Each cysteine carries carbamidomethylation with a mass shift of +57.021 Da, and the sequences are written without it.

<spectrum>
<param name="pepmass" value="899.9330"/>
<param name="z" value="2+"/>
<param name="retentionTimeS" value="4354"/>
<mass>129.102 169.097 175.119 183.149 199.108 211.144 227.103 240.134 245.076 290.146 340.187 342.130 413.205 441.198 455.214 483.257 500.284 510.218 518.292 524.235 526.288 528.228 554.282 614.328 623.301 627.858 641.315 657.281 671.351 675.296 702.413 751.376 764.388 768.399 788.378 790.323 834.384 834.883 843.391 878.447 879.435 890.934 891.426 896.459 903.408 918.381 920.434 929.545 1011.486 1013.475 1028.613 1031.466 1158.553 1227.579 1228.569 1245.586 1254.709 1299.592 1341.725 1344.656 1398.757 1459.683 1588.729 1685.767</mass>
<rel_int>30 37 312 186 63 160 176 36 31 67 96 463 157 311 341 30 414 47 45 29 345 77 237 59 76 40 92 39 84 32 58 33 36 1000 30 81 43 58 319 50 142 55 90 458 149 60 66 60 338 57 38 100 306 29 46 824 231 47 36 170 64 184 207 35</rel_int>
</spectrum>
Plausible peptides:
- LPEDVSFDQPGNPLDR - very high, 99%
Modifications: none | Precursor mass error: -1.1 ppm | Share of listed intensity explained: 87% | Backbone bonds with an ion: 14 of 15 | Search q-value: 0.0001 | Observed mass: 1797.851 Da | Stretches of unproven order: P13-L14
Interpreted peaks: {"y7": 768.399, "y11": 1245.586, "int PED": 342.130, "y8": 896.459, "y4": 500.284, "a5": 526.288, "b4": 455.214, "y9": 1011.486, "y15^2+": 843.391, "y1": 175.119, "int PEDV": 441.198, "y10": 1158.553, "b5": 554.282, "y14": 1588.729, "a2": 183.149, "y13": 1459.683, "int PE": 227.103, "y12": 1344.656, "b2": 211.144, "b8": 903.408, "y8-NH3": 879.435, "b9": 1031.466, "b3": 340.187, "b6": 641.315, "p-NH3^2+": 891.426, "y6": 671.351, "int PEDVS": 528.228, "y11^2+": 623.301, "y2": 290.146, "int PE-CO": 199.108, "y5": 614.328, "y15-NH3^2+": 834.883, "p-H2O^2+": 890.934, "y8-H2O": 878.447, "b12": 1299.592, "y11-NH3": 1228.569, "y15-H2O^2+": 834.384, "y15": 1685.767, "y7-NH3": 751.376, "int PEDVSF": 675.296, "int ED": 245.076, "y4-NH3": 483.257, "b7": 788.378, "y11-H2O": 1227.579}
Likely interfering peptide: ANDTGSPEVQVAILTER, charge 2, m/z 900.46; its peaks: y4 518.292, y6 702.413, y8 929.545, y9 1028.613, y11 1254.709, y13 1398.757

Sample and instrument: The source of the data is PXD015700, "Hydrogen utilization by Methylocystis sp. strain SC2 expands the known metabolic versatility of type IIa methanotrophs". The sample was obtained from Methylocystis hydrogenophila. Sample conditions: strain: SC2; material: cells. Protease for the digest: trypsin. Spectra from Q Exactive.